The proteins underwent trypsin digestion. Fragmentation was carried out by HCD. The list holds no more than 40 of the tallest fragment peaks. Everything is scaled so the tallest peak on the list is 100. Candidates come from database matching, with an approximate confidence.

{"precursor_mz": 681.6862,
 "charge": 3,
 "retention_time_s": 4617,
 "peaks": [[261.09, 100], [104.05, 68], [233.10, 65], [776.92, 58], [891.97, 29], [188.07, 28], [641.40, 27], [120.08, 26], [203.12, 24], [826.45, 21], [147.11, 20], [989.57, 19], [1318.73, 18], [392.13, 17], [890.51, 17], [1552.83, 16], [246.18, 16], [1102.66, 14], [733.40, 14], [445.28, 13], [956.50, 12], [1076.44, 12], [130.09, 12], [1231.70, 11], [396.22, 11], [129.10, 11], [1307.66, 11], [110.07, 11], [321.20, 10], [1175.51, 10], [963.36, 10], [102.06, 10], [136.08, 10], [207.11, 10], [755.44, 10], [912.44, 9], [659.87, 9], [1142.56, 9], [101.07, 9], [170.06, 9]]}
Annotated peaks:
y1: 147.11
y2: 246.18
y4: 445.28
y6: 641.40
y6++: 321.20
y7: 755.44
y11: 1231.70
y12: 1318.73
y12++: 659.87
y13++: 733.40
y14: 1552.83
y14++: 776.92
y15++: 826.45
y16++: 891.97
y17++: 956.50
b2: 261.09
b3: 392.13
b8: 963.36
b9: 1076.44
b10: 1175.51
y1-H2O: 129.10
y1-NH3: 130.09
a2: 233.10
internal PVAQ: 396.22
immonium Q: 101.07
immonium E: 102.06
immonium M: 104.05
immonium F: 120.08
Shortlist:
1. MEMVSFSELVLNPVAQVK with a sodium ion in place of a proton (+21.982 Da); the site is not settled, 90%